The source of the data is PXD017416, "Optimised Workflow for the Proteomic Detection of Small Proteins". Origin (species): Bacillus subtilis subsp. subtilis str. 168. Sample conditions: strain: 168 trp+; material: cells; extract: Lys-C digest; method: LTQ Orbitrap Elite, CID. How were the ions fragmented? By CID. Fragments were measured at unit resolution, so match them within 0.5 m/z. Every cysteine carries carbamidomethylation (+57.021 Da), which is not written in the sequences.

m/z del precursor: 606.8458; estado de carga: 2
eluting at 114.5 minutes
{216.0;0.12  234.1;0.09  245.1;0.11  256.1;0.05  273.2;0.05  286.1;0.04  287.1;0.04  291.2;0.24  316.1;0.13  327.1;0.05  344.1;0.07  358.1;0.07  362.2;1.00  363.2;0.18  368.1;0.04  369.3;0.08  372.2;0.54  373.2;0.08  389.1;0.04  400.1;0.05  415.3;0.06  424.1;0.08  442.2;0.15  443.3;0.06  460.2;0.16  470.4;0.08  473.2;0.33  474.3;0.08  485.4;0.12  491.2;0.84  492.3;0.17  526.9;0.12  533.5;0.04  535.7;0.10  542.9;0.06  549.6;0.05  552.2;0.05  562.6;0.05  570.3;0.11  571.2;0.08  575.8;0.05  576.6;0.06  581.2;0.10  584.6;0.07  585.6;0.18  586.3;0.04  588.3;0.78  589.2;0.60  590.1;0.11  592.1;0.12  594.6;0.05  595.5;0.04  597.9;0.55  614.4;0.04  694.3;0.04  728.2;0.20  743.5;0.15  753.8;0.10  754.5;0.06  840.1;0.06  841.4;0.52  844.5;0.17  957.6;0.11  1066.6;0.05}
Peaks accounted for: y4 at 372.2 | y5 +L at 485.4 | y6 +E at 614.4 | y7 +E at 743.5 | y8 +T at 844.5 | y9 +L at 957.6 | b2 +(+43.01)-VI at 256.1 | b3 +L at 369.3 | b4 +T at 470.4 | b6 +EE at 728.2 | b7 +L at 841.4 | b10 +PAG at 1066.6 | y10-H2O^2 at 526.9 | a4 at 442.2 | p-H2O^2 at 597.9 | y4 13C at 373.2
Leading candidate: (+43.01)-VILTEELPAGK
Reliability: 85%
Chemical formula: C54H93N13O18; Precursor error: +0.7 ppm; Matched intensity: 30%; Cleavages seen: 7 of 10; From protein: Uncharacterized protein YpgR (ypgR, P54169); Species: Bacillus subtilis; Stretches of unproven order: V1-I2, P8-G10